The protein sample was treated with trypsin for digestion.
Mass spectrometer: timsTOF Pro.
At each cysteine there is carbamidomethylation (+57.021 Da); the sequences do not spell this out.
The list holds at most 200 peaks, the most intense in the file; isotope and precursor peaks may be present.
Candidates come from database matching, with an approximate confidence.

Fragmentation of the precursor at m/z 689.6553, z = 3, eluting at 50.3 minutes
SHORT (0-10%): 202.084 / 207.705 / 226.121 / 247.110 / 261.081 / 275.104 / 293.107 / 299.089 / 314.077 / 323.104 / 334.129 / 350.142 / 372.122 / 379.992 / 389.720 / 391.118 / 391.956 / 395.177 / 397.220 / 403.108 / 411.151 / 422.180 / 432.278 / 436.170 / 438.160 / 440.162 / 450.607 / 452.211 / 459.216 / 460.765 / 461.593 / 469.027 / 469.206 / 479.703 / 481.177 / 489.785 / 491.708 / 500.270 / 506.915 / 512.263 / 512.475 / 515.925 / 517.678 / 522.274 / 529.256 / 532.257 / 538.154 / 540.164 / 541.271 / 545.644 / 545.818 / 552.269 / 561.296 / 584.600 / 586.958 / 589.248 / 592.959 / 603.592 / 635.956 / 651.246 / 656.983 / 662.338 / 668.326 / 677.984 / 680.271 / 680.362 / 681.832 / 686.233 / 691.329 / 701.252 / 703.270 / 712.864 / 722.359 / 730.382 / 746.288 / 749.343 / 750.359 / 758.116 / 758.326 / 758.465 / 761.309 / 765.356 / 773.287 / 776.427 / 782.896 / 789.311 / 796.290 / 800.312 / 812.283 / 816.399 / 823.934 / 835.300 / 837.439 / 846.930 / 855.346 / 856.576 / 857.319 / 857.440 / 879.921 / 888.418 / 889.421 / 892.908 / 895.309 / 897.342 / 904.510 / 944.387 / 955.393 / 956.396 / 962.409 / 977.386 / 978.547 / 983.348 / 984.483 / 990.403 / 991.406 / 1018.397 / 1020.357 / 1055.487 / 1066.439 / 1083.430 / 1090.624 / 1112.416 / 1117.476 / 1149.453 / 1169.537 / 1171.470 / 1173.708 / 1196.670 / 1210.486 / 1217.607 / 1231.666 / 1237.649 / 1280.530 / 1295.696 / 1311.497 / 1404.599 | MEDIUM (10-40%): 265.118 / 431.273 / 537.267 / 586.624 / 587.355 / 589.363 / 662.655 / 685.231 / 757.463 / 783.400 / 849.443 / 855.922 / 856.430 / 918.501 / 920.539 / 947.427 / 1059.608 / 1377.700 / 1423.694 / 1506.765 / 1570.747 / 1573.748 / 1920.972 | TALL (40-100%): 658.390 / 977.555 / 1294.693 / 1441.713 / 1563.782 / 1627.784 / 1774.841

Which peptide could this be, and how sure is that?
- EYFGEM(ox)GM(ox)LGYVAGVQRK (confidence 0.99)

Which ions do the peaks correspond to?
1627.784 -> y15; 1774.841 -> y16; 1441.713 -> y13; 1294.693 -> y12; 658.390 -> y6; 1563.782 -> y15-CH4SO; 977.555 -> y9; 757.463 -> y7; 587.355 -> y5; 1570.747 -> y14; 1506.765 -> y14-CH4SO; 265.118 -> a2; 431.273 -> y3; 920.539 -> y8; 1090.624 -> y10; 460.765 -> y8²⁺; 668.326 -> precursor-CH4SO³⁺; 1295.696 -> y12+i; 1083.430 -> b10-CH4SO; 1237.649 -> y11; 545.818 -> y10²⁺; 293.107 -> b2; 773.287 -> b6; 275.104 -> b2-H2O; 812.283 -> b7-H2O; 432.278 -> y3+i; 758.465 -> y7+i

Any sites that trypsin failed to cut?
1; cleavage was missed after R17.

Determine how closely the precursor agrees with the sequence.
The mass error is -7.8 ppm, as the calculated m/z is 689.6607.